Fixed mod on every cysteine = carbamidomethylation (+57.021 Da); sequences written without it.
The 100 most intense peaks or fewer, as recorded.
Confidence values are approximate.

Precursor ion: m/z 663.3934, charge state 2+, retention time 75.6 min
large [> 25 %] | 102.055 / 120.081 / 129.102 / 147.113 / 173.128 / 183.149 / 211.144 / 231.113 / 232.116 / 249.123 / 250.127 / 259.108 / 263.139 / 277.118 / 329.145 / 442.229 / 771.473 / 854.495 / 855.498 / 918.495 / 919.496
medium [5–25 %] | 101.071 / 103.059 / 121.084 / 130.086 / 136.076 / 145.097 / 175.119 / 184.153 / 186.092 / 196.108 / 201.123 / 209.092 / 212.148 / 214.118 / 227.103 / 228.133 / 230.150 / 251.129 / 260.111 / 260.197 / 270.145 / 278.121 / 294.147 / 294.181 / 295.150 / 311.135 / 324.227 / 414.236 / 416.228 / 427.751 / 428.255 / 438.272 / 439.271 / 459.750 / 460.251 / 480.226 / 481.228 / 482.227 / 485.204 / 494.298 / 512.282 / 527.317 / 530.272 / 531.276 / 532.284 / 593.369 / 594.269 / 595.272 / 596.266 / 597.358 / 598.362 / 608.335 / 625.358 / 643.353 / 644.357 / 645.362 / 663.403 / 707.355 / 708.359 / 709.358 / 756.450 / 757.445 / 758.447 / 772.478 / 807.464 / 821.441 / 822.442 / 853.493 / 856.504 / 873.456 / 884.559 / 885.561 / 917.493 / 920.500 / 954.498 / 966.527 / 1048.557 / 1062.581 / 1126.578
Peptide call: [Formyl]-GKDLIGVQNLLK, long shot; or GK[Formyl]DLIGVQNLLK, long shot
Neutral mass: 1324.772 Da
Ions assigned (top candidate):
129.102,y1-H2O
771.473,y7
329.145,b3
442.229,b4
147.113,y1
884.559,y8
311.135,b3-H2O
130.086,y1-NH3
772.478,y7 M+1
822.442,b8-NH3
260.197,y2
196.108,b2-H2O
101.071,Imm-Q
414.236,a4
214.118,b2
885.561,y8 M+1

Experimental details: organism=Homo sapiens. Experimental condition: strain: VCaP; material: prostate cancer cell line. The peptides result from digestion with trypsin. Fragmentation by HCD; spectra measured on Q Exactive Plus.